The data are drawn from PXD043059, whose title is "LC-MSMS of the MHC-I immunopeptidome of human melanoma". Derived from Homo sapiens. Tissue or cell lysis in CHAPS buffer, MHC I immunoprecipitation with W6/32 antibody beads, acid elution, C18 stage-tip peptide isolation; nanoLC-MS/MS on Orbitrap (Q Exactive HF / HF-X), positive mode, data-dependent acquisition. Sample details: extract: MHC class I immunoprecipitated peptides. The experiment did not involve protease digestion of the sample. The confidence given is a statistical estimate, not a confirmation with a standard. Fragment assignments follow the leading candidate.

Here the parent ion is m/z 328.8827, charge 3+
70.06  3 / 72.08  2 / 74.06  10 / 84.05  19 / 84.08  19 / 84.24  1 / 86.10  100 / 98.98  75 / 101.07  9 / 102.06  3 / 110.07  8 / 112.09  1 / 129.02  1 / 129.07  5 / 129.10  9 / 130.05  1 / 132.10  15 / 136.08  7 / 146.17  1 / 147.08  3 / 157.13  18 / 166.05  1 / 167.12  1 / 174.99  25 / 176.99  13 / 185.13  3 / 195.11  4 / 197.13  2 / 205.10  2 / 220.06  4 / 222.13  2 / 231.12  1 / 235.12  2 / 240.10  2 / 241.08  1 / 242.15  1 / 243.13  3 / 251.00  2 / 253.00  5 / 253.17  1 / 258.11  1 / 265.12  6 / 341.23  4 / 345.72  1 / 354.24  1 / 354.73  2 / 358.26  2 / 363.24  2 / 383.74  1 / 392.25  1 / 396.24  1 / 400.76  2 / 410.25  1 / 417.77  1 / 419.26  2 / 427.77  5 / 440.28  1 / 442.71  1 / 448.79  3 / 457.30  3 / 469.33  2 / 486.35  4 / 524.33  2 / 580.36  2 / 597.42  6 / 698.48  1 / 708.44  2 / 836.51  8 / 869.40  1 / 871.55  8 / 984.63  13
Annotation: immonium Q-NH3 = 84.05, immonium K-NH3 = 84.08, immonium L/I = 86.10, immonium Q = 101.07, immonium R-NH3 = 112.09, y1 = 132.10, a2 = 157.13, b2-H2O = 167.12, b2 = 185.13, y2-H2O = 242.15, y2-NH3 = 243.13, b3 = 341.23, b6-H2O++ = 354.24, b6-NH3++ = 354.73, b6++ = 363.24, y6-NH3++ = 392.25, y6++ = 400.76, y7-NH3++ = 448.79, y7++ = 457.30, b4 = 469.33, b5 = 597.42, b6-NH3 = 708.44, b7-NH3 = 836.51, precursor = 984.63
Proposed sequence: ALRKKQQL
Certainty: 99%
Competing matches: none
Mods: none; Chemical formula: C43H81N15O11; Calculated monoisotopic mass: 983.6240 Da; Precursor mass error: +2.3 ppm; Bond coverage: 7 of 7; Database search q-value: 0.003; Source protein: Arf-GAP with GTPase, ANK repeat and PH domain-containing protein 3 (AGAP3, Q96P47); Location: 251-258; Protein's organism: Homo sapiens; Measured neutral mass: 983.626 Da